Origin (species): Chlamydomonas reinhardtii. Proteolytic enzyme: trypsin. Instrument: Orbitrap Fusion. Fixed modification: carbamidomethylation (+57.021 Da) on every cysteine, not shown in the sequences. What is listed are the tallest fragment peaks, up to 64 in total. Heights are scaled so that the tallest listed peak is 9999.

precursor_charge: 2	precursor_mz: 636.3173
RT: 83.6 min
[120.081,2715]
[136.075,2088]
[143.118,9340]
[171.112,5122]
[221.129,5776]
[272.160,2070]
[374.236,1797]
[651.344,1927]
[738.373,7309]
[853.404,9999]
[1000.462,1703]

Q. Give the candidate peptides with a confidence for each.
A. GLTFDSGGYNLK, probability 0.99

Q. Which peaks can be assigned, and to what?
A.
y8	853.404
a2	143.118
y7	738.373
b2	171.112
immonium F	120.081
immonium Y	136.075
b3	272.160
y6	651.344
y3	374.236
y9	1000.462

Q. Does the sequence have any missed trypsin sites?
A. No missed sites.

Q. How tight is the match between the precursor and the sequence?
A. Error +0.5 ppm vs. calculated m/z 636.3170.